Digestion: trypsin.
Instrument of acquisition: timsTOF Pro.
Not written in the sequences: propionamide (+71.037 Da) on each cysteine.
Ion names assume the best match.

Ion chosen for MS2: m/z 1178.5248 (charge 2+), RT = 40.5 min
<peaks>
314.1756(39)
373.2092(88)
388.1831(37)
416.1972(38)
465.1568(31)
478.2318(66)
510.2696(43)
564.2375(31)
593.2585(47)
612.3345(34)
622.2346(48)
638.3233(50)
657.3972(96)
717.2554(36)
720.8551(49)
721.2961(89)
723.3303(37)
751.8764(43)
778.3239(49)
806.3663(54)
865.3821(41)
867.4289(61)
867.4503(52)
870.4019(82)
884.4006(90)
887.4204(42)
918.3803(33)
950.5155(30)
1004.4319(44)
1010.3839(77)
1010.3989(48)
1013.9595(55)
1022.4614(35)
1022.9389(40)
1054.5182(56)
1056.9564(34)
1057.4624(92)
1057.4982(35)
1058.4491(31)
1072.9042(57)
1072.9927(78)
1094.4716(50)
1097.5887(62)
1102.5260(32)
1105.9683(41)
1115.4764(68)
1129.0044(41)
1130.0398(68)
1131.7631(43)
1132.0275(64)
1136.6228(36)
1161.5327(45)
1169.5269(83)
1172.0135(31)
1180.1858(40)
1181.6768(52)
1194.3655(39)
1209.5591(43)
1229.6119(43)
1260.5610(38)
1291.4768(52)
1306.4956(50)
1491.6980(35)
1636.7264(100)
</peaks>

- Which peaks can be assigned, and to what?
  373.2092: y3; 510.2696: y4; 638.3233: y5; 867.4289: y7; 1491.6980: y12; 1129.0044: y19 2+; 314.1756: b3; 721.2961: b6; 778.3239: b7; 1056.9564: b18 2+; 1209.5591: y10-H2O; 1010.3989: b9-H2O; 1169.5269: precursor-H2O 2+

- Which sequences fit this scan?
  VDVYDEGSYTCSVQTQHEPK
Confidence: firm

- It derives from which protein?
  Limbic system-associated membrane protein (LSAMP, Q13449), residues 101 to 120.

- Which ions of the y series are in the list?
  y3, y4, y5, y7, y12 and y19.